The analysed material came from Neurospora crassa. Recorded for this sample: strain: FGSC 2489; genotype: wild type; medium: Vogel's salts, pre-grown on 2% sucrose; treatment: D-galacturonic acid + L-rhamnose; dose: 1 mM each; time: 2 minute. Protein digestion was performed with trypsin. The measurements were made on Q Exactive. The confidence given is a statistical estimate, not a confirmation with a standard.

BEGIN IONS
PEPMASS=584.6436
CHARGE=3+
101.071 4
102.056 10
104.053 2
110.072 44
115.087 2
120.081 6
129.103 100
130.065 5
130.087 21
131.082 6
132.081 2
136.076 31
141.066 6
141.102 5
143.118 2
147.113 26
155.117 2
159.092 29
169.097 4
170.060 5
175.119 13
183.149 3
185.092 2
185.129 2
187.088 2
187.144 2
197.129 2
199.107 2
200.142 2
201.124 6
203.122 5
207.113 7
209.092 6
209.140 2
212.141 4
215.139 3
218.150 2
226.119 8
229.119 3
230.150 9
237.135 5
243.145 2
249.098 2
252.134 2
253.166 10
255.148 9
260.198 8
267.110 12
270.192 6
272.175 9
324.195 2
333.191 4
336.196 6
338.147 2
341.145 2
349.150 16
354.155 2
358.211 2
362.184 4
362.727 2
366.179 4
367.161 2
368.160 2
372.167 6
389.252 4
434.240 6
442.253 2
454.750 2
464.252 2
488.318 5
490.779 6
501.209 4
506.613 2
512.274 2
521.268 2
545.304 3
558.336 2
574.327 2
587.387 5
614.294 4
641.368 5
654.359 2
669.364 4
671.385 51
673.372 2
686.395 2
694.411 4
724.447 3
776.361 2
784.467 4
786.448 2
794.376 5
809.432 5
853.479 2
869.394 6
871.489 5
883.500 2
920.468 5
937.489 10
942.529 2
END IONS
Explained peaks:
  147.113 y1
  389.252 y3
  488.318 y4
  587.387 y5
  724.447 y6
  362.727 y6(2+)
  506.613 y12(3+)
  372.167 b3
  501.209 b4
  614.294 b5
  129.103 y1-H2O
  130.087 y1-NH3
  354.155 b3-H2O
  207.113 a2
  338.147 internal AHE
  366.179 internal VEH
  102.056 imm(E)
  110.072 imm(H)
  136.076 imm(Y)
  159.092 imm(W)
ID: YAHEIWVEHVVNKK
Posterior probability: 0.99
Close rivals: none close
Modifications: none; Calculated monoisotopic mass: 1750.9155 Da; Precursor mass error: -3.7 ppm; Share of listed intensity explained: 45%; Bond coverage: 9 of 13; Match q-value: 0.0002; Protein: Mitochondrial genome maintenance protein MGM101 (NCU05517, Q7S6S2); Protein positions: 303-316; Species: Neurospora crassa; Order taken from the database: Y1-A2, W6-E8, N12-K13